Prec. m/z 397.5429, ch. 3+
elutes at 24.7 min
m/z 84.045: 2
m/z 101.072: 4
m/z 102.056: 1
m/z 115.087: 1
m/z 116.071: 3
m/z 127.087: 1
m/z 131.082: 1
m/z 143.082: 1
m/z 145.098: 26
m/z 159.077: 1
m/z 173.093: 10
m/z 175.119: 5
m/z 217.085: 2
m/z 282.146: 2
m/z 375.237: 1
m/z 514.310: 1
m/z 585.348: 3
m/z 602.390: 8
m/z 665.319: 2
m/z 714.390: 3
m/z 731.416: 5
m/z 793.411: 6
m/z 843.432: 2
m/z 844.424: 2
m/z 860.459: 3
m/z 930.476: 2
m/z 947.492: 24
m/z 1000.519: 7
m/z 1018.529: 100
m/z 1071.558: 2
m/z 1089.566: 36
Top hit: TAASEEARSLR
Reliability: 99%
Elemental formula: C47H83N17O19
Theoretical neutral mass: 1189.6051 Da
Precursor error: +1.5 ppm
Matched intensity: 88%
Bonds covered: 7 of 10
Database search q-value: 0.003
Taxon: Homo sapiens
Neutral mass: 1189.607 Da
Residues the ladder does not order: E6-R8, S9-L10
Fragment assignments: 84.05 = immonium E-H2O | 102.06 = immonium E | 115.09 = internal-AA-CO | 131.08 = internal-AS-CO | 143.08 = internal-AA | 145.10 = a2+ | 159.08 = internal-AS | 173.09 = b2+ | 175.12 = y1+ | 375.24 = y3+ | 514.31 = y4-NH3+ | 585.35 = y5-NH3+ | 714.39 = y6-NH3+ | 731.42 = y6+ | 843.43 = y7-NH3+ | 860.46 = y7+ | 947.49 = y8+ | 1000.52 = y9-H2O+ | 1018.53 = y9+ | 1071.56 = y10-H2O+ | 1089.57 = y10+

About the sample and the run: Species sampled: Homo sapiens. Experimental condition: extract: MHC class I immunoprecipitated peptides. Protease digestion: not performed. Instrument for these spectra: orbitrap.